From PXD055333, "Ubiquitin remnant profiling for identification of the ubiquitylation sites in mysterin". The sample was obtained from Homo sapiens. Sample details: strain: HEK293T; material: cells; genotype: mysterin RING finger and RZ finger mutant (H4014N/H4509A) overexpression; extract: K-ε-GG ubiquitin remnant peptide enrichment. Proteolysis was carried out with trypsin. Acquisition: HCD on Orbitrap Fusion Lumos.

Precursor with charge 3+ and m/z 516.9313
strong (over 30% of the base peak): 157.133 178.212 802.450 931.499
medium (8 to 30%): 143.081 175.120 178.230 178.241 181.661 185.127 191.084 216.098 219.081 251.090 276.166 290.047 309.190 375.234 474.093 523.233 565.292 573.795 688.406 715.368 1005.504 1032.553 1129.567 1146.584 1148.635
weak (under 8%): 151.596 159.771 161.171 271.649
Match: ALSMNTENAK(gg)VTR 0.99
Chemical formula: C62H109N21O23S; Calculated mass: 1547.7726 Da; Explained intensity: 60%; Neutral mass: 1547.772 Da
Peak identities:
157.13,a2
802.45,y6
931.50,y7
1032.55,y8
185.13,b2
276.17,y2
191.08,internal-SM-CO
573.80,y9++
688.41,y5
375.23,y3
309.19,y4++
1146.58,y9
565.29,y9-NH3++
175.12,y1
216.10,internal-NT
219.08,internal-SM
1129.57,y9-NH3